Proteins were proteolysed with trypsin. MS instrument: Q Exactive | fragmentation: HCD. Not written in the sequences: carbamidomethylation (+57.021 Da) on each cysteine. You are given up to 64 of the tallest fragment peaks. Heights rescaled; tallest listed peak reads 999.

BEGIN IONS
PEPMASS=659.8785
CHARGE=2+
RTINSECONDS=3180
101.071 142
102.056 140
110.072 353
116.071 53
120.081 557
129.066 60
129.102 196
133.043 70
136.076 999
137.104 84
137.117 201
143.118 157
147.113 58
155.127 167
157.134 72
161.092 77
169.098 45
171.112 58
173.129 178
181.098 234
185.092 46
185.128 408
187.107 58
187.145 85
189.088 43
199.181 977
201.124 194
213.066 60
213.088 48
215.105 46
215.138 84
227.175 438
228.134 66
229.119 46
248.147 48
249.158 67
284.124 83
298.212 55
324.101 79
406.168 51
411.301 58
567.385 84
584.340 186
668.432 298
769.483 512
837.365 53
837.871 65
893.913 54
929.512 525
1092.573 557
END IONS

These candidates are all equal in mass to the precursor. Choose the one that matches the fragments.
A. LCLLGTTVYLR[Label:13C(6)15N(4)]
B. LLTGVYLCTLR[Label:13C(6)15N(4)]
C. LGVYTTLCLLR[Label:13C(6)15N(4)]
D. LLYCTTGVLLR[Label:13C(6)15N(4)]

(D)

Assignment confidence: 0.99
Ions assigned: 133.043 [imm. C(cam)], 136.076 [imm. Y], 185.128 [y1], 199.181 [a2], 227.175 [b2], 298.212 [y2], 324.101 [internal-YC], 411.301 [y3], 567.385 [y5], 668.432 [y6], 769.483 [y7], 929.512 [y8], 1092.573 [y9]